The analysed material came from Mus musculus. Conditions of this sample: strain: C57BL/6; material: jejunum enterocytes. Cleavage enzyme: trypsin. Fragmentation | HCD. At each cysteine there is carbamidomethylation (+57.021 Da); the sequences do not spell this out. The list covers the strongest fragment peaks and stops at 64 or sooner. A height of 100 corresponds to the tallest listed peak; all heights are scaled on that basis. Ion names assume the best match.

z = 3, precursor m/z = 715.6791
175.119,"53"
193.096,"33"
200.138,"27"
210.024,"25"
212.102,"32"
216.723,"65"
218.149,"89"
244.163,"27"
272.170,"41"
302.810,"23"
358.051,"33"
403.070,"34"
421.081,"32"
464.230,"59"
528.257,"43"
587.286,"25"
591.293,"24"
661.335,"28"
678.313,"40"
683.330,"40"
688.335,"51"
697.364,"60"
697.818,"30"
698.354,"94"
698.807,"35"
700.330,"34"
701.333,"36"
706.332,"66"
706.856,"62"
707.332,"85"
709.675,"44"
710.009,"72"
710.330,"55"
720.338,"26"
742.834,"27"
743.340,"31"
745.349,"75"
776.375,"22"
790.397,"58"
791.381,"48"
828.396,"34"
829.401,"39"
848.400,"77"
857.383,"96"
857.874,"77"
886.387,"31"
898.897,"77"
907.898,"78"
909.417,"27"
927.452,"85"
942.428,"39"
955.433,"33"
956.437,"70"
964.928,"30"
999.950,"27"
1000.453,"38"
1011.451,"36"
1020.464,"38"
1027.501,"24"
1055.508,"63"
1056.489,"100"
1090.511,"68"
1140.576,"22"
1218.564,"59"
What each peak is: -
Best hit: no reliable match